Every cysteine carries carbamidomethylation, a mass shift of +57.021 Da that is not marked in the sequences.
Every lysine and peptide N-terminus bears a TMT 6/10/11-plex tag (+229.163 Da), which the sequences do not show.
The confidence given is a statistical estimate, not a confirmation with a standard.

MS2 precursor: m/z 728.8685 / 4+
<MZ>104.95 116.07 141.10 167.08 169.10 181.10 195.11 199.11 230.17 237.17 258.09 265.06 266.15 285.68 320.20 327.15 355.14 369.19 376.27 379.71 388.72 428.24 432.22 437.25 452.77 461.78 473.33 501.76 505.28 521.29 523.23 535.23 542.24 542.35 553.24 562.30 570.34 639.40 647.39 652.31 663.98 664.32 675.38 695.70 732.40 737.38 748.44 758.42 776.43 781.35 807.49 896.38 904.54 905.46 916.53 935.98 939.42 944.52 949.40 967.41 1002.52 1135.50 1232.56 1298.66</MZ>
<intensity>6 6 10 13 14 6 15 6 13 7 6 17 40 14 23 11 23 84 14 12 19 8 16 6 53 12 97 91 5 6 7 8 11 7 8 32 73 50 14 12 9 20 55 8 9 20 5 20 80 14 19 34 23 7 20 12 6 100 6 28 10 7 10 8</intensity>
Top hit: STSGITPAPPCPTVEDAPPAPS(ph)PK
Confidence: 0.99
Other candidates: -
Modified residues: phosphorylation on S22
Explained intensity: 74%
Cleavages seen: 11 of 23
Source protein: Ribosome-binding protein 1a (rrbp1a, B8A4D7)
Position in protein: 396-419
Cleavage: one end was not made by the enzyme
Residues the ladder does not order: S1-S3, P7-A8, P9-C11, P12-A17, P19-A20, P21-S22
Matched peaks: int. PA-CO 141.10 | int. PA 169.10 | int. TP-H2O 181.10 | int. PP 195.11 | int. TP 199.11 | cleaved tag 230.17 | y2++ 237.17 | int. PC 258.09 | int. PS(ph) 265.06 | int. PAP 266.15 | y4-H3PO4++ 320.20 | int. PPC 355.14 | y4++ 369.19 | y1 376.27 | y7-H3PO4++ 452.77 | y2 473.33 | y7++ 501.76 | b3 505.28 | int. PAPPC 523.23 | int. PTVED 542.24 | y3-H3PO4 542.35 | int. PPCPT 553.24 | b4 562.30 | y4-H3PO4 639.40 | a5 647.39 | int. PPCPTV 652.31 | b5 675.38 | y4 737.38 | a6 748.44 | b6-H2O 758.42 | b6 776.43 | y6-H3PO4 807.49 | y7-H3PO4 904.54 | y6 905.46 | a8 916.53 | y16-H3PO4++ 935.98 | b8 944.52 | y7 1002.52 | b11 1298.66

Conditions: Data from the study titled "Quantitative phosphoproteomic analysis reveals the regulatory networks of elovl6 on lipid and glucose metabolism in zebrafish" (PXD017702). The sample was prepared from Danio rerio. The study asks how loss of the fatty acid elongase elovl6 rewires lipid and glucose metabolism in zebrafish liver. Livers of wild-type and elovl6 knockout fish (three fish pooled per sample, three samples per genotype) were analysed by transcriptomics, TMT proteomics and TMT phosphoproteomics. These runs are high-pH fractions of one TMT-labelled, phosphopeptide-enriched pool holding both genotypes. Experimental condition: material: liver; extract: IMAC phosphopeptide enrichment; tmt mix: wild type and elovl6 knockout livers. Proteolysis was carried out with trypsin. Spectra from Q Exactive Plus, fragmentation method HCD.